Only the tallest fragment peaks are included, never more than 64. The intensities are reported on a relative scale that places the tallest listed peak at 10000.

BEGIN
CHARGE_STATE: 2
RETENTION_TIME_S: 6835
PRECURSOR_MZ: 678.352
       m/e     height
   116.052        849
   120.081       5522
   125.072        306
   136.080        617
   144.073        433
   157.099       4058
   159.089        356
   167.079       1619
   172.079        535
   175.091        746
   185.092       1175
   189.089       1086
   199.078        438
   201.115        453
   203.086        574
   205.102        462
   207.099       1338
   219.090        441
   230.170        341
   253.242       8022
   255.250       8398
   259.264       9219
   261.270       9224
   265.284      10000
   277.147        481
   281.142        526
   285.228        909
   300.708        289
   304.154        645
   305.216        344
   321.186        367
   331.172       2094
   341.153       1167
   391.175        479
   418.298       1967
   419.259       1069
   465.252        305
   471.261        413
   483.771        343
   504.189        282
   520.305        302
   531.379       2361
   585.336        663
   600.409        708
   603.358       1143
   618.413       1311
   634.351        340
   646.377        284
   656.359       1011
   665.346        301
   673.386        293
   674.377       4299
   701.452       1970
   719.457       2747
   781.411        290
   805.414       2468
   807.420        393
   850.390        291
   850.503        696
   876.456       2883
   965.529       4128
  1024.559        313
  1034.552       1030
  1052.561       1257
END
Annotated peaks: 189.089: y(2)-H2O; 207.099: y(2); 304.154: y(3); 305.216: tag ion; 391.175: y(4); 418.298: b(1); 531.379: b(2); 600.409: b(3)-H2O; 618.413: b(3); 701.452: b(4)-H2O; 719.457: b(4); 850.503: b(5); 965.529: b(6); 1024.559: a(7); 1034.552: b(7)-H2O; 1052.561: b(7)
Leading candidate: [TMTpro]-ILSTMDSPST - 99%
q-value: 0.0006
Precursor neutral mass: 1354.689 Da
Order taken from the database: S9-T10

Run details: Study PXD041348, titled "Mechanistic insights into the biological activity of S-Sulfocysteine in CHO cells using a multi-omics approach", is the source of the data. Organism: Cricetulus griseus. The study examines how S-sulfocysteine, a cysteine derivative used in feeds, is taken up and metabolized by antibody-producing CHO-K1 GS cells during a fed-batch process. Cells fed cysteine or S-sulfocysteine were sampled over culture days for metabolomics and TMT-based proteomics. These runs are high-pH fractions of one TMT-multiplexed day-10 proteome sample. Conditions of this sample: run type: fraction series; strain: CHO-K1 GS; material: cells; extract: tryptic peptides, high pH reversed-phase fraction; fraction: fraction 2. Protease for the digest: trypsin. The instrument was timsTOF Pro.